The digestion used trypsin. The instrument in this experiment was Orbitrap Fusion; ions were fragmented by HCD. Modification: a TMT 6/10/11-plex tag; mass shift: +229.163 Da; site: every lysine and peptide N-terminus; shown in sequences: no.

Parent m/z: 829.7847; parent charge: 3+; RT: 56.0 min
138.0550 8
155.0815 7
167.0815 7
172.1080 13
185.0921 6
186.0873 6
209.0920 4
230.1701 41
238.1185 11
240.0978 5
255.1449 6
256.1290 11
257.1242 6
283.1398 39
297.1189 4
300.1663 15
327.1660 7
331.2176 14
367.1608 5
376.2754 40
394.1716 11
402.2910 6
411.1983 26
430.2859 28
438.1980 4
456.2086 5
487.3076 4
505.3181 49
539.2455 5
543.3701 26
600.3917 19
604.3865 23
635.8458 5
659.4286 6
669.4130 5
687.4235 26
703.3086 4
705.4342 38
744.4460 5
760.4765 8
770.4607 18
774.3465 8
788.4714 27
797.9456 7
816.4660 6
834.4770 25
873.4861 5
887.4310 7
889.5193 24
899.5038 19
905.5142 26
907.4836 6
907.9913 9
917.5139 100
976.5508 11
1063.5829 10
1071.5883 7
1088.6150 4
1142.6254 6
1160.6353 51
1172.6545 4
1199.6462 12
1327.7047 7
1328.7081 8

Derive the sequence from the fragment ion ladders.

With m/z 829.7847 and charge 3+, the precursor has a neutral mass of 2486.332 Da.

y ladder as read from the C-terminus, with water plus a proton (19.018) as the base:
y1 376.2754: +357.2576 = K(+229.16)
y2 505.3181: +129.0427 = E
y3 604.3865: +99.0684 = V
y4 705.4342: +101.0477 = T
y5 834.4770: +129.0428 = E
y6 905.5142: +71.0372 = A
y7 976.5508: +71.0366 = A
y8 1063.5829: +87.0321 = S
y9 1160.6353: +97.0524 = P
The last y ion falls 1326.70 short of MH+, which corresponds to an open gap

b series, read from the N-terminus, starting from a proton (1.007):
b1 331.2176: +330.2103 = T with the terminal +229.16
b2 430.2859: +99.0683 = V
b3 543.3701: +113.0842 = L/I
b4 600.3917: +57.0216 = G
b5 687.4235: +87.0318 = S
b6 788.4714: +101.0479 = T
b7 917.5139: +129.0425 = E
b9 1071.5883: +154.0744 = maybe G + P; order not shown
b10 1199.6462: +128.0579 = Q
b11 1327.7047: +128.0585 = Q

What the steps support is TVLGSTE{154.0744}QQPSAAETVEK; they leave the rest open. I and L are not distinguished.

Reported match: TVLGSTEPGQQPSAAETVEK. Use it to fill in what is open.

- PG: calculated 154.074, observed 154.0744
Total: 2486.327 Da calculated, 2486.332 Da from the precursor.

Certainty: very high, 99%
Ion assignments: 155.0815 int PG | 167.0815 int PS-H2O | 185.0921 int PS | 186.0873 int GQ | 230.1701 intact tag | 238.1185 int PSA-H2O | 256.1290 int PSA | 257.1242 int QQ | 283.1398 int PGQ | 327.1660 int PSAA | 331.2176 b1+ | 376.2754 y1+ | 402.2910 a2+ | 411.1983 int PGQQ | 430.2859 b2+ | 456.2086 int PSAAE | 487.3076 y2-H2O+ | 505.3181 y2+ | 543.3701 b3+ | 600.3917 b4+ | 604.3865 y3+ | 635.8458 y10-H2O++ | 659.4286 a5+ | 669.4130 b5-H2O+ | 687.4235 b5+ | 705.4342 y4+ | 760.4765 a6+ | 770.4607 b6-H2O+ | 788.4714 b6+ | 816.4660 y5-H2O+ | 834.4770 y5+ | 889.5193 a7+ | 899.5038 b7-H2O+ | 905.5142 y6+ | 917.5139 b7+ | 976.5508 y7+ | 1063.5829 y8+ | 1071.5883 b9+ | 1142.6254 y9-H2O+ | 1160.6353 y9+ | 1199.6462 b10+ | 1327.7047 b11+ | 1328.7081 b11+ 13C